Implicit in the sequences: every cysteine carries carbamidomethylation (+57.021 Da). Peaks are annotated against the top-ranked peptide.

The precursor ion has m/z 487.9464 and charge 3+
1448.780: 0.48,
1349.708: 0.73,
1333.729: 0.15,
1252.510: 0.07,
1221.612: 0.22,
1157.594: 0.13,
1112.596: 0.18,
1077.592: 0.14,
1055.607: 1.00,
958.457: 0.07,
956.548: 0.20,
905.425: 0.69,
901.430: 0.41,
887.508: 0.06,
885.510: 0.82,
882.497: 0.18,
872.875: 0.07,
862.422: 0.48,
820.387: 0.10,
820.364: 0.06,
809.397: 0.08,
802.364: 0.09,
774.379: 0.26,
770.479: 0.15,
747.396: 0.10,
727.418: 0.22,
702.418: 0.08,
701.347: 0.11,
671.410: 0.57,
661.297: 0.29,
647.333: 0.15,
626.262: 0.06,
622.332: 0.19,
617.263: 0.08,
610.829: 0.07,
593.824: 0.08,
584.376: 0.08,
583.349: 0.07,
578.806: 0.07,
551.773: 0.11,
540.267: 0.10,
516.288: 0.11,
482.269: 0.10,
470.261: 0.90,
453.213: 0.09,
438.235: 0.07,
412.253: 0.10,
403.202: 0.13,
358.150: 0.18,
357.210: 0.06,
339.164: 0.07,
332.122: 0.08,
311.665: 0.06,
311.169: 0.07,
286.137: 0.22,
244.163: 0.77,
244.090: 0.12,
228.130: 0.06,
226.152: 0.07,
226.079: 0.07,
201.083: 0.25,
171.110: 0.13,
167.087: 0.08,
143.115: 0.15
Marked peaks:
* 244.16 = y2
* 727.42 = y7
* 622.33 = b6
* 1333.73 = y13
* 482.27 = prec-NH3+++
* 412.25 = y4
* 610.83 = y12++
* 311.67 = b6++
Candidates, best first: {"KLEGGHIMAIPAPK": 0.90}
Elemental formula: C66H112N18O17S | Precursor mass error: +0.0 ppm | Share of listed intensity explained: 13% | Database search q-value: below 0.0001 | Source protein: Exosome complex component Rrp4 (rrp4, A0A1R4A5H4) | Protein's organism: Cuniculiplasma divulgatum | Neutral mass: 1460.817 Da | Stretches of unproven order: E3-H6, M8-I10, P11-A12, P13-K14

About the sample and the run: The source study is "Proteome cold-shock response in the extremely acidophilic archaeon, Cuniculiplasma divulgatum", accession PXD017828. Species of origin: Cuniculiplasma divulgatum. Sample conditions: strain: S5 (JCM 30642T); material: cells; medium: modified DSMZ medium 88. Protease used: trypsin.